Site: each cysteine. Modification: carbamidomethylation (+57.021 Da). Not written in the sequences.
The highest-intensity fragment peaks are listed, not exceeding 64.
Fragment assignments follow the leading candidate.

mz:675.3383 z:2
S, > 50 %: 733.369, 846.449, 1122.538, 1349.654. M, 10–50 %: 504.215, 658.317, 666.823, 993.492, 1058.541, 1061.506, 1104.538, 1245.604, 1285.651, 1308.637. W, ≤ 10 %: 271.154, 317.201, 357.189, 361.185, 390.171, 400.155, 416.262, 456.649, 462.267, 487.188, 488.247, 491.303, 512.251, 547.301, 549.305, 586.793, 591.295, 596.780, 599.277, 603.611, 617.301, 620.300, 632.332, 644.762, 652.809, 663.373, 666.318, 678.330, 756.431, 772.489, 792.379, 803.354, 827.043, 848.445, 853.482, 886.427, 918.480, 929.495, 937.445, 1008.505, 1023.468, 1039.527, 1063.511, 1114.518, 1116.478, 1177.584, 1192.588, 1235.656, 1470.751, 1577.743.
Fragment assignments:
y3+	416.262
y4+	547.301
y6+	733.369
y7+	846.449
y8+	993.492
y9+	1122.538
b4+	504.215
b5+	617.301
b7+	803.354
y8-CH4SO+	929.495
y8-H2O++	488.247
y9-CH4SO+	1058.541
y9-H2O+	1104.538
b4-NH3+	487.188
b5-H2O+	599.277
parent-H2O++	666.318
parent-NH3++	666.823
parent+	1349.654
LEM[Oxidation] internal	390.171
Suggested sequence: NLEM[Oxidation]IGEMQLR [99%]
Elemental formula: C55H96N16O19S2 | Calculated mass: 1348.6479 Da | Precursor mass error: +10.5 ppm | Bond coverage: 6 of 10

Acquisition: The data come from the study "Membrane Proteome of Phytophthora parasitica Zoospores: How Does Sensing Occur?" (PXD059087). Source organism: Phytophthora nicotianae. Sample conditions: material: zoospore flagella membrane fraction; time: zoospore stage; medium: V8 liquid medium, then 2% water agar for 7 days, zoospores released in water; extract: membrane-enriched (Mem-PER), SDS-PAGE gel band in-gel tryptic digest. The proteins underwent trypsin digestion. MS instrument: timsTOF Pro.